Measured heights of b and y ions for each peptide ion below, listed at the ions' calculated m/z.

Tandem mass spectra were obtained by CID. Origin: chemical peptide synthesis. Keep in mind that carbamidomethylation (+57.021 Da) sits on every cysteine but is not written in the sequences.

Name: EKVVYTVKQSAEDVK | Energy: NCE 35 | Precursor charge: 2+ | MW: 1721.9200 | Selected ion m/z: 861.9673
m/z	Intensität	Zuordnung
246.1812	6	y(2)
258.1448	3	b(2)
357.2133	14	b(3)
361.2082	7	y(3)
410.2342	6	b(7)^2+
456.2816	14	b(4)
474.2816	3	b(8)^2+
490.2508	9	y(4)
502.2746	7	y(9)^2+
552.7984	4	y(10)^2+
561.2878	8	y(5)
581.8270	2	b(10)^2+
617.3455	17	b(11)^2+
619.3450	12	b(5)
634.3301	9	y(11)^2+
648.3199	26	y(6)
681.8668	7	b(12)^2+
683.8643	26	y(12)^2+
720.3926	13	b(6)
733.3985	33	y(13)^2+
739.3803	51	b(13)^2+
776.3785	72	y(7)
788.9145	40	b(14)^2+
797.4460	100	y(14)^2+
819.4611	35	b(7)
904.4734	84	y(8)
947.5560	29	b(8)
1003.5419	32	y(9)
1075.6146	9	b(9)
1104.5895	59	y(10)
1162.6466	6	b(10)
1233.6837	23	b(11)
1267.6528	74	y(11)
1362.7263	11	b(12)
1366.7213	31	y(12)
1465.7897	7	y(13)
1477.7533	52	b(13)
1576.8217	15	b(14)
END

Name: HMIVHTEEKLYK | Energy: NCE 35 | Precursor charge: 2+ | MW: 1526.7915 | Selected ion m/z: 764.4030
m/z	Intensität	Zuordnung
269.1067	44	b(2)
310.1761	14	y(2)
382.1907	30	b(3)
405.2238	3	y(6)^2+
423.2602	12	y(3)
424.7078	3	b(7)^2+
481.2592	32	b(4)
489.2291	3	b(8)^2+
524.2771	5	y(8)^2+
551.3552	21	y(4)
553.2766	13	b(9)^2+
573.8113	5	y(9)^2+
609.8186	22	b(10)^2+
618.3181	22	b(5)
630.3533	7	y(10)^2+
680.3978	16	y(5)
691.3503	100	b(11)^2+
695.8736	62	y(11)^2+
719.3657	11	b(6)
809.4404	12	y(6)
848.4083	13	b(7)
910.4880	35	y(7)
977.4509	28	b(8)
1047.5470	75	y(8)
1105.5459	18	b(9)
1146.6154	70	y(9)
1218.6300	15	b(10)
1259.6995	81	y(10)
1381.6932	8	b(11)
1390.7399	8	y(11)
END

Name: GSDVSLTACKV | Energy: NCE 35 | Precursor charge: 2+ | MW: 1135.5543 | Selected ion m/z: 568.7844
m/z	Intensität	Zuordnung
246.1812	9	y(2)
260.0877	11	b(3)
289.6520	6	y(5)^2+
359.1561	17	b(4)
406.2119	14	y(3)
439.2442	10	y(8)^2+
446.1881	11	b(5)
477.2490	20	y(4)
510.2449	80	b(10)^2+
540.2737	33	y(10)^2+
559.2722	100	b(6)
578.2966	26	y(5)
660.3199	15	b(7)
691.3807	19	y(6)
731.3570	9	b(8)
778.4128	47	y(7)
877.4811	6	y(8)
891.3876	14	b(9)
992.5081	3	y(9)
1019.4826	9	b(10)
END